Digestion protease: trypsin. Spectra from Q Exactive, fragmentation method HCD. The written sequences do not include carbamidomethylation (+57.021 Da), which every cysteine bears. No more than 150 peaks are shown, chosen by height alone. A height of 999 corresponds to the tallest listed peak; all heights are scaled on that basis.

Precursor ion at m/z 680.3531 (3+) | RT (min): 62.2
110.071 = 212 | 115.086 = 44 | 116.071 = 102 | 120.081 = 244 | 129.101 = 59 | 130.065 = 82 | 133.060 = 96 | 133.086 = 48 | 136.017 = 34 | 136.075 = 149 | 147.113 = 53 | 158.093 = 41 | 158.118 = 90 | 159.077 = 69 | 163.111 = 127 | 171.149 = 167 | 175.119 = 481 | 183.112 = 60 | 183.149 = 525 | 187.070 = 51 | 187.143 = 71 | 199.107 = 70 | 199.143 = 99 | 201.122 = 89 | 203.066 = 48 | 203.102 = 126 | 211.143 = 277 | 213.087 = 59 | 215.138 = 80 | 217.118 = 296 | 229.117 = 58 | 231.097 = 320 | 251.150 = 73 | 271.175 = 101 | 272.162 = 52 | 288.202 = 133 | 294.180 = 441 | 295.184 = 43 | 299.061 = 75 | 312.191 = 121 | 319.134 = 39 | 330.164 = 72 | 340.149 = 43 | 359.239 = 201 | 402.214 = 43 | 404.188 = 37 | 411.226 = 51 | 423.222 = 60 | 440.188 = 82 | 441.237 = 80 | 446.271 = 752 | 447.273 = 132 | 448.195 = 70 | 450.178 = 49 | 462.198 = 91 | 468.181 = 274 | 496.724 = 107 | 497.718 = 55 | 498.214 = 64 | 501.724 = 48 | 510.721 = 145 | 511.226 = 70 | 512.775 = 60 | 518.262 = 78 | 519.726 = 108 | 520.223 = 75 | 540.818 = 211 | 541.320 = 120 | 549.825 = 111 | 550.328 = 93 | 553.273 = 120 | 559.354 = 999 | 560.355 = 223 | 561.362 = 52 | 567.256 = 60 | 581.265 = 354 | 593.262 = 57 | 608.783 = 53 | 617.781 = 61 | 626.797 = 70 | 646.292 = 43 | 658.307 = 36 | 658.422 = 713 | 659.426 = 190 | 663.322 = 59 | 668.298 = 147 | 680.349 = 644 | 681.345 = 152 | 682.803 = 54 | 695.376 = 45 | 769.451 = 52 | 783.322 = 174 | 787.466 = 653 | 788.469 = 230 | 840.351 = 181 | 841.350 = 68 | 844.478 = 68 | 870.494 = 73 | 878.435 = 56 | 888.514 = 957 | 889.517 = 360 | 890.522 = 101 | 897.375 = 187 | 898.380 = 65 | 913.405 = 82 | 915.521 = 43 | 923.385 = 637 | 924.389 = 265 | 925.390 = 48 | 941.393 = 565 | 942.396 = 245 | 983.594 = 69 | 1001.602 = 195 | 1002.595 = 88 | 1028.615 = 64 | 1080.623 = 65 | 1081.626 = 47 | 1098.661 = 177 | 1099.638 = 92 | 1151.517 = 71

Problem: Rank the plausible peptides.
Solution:
1. DSQHLSDGTPLTEVLSALR, 0.99

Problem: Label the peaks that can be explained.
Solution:
ion	m/z
y1	175.119
y2	288.202
y3	359.239
y4	446.271
y5	559.354
y6	658.422
y7	787.466
y8	888.514
y9	1001.602
y10(2+)	549.825
b2	203.066
b4	468.181
b5	581.265
b6	668.298
b7	783.322
b8	840.351
b9	941.393
b10(2+)	519.726
b12(2+)	626.797
y1-17	158.093
y2-17	271.175
y7-18	769.451
y8-18	870.494
y9-18	983.594
y10-18(2+)	540.818
b9-18	923.385
b9-18(2+)	462.198
b10-18(2+)	510.721
b12-18(2+)	617.781
b13-17(2+)	682.803
a4	440.188
a5	553.273
precursor(3+)	680.349
internal GT	159.077
internal LS-18	183.112
internal PL-28	183.149
internal LT-28	187.143
internal TP	199.107
internal LS	201.122
internal TE-28	203.102
internal PL	211.143
internal TE-18	213.087
internal LT	215.138
internal EV	229.117
internal TE	231.097
internal HL	251.150
internal LSA	272.162
internal TPL-18	294.180
internal TPL	312.191
internal TEV	330.164
Imm-H	110.071
internal TPL-18 13C	295.184
y4 13C	447.273
b10-18(2+) 13C	511.226
b10(2+) 13C	520.223
y10-18(2+) 13C	541.320
y10(2+) 13C	550.328
y5 13C	560.355
y5 13C2	561.362
y6 13C	659.426
y7 13C	788.469
b8 13C	841.350
y8 13C	889.517
y8 13C2	890.522
b9-18 13C	924.389
b9-18 13C2	925.390
b9 13C	942.396

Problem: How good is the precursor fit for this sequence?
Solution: Calc. m/z 680.3516, error +2.1 ppm.

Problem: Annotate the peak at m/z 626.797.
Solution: The ion b12(2+) gives the peak at m/z 626.797; it corresponds to the first 12 residues (DSQHLSDGTPLT), charge 2+.

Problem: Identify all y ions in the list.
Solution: y1, y2, y3, y4, y5, y6, y7, y8, y9 and y10.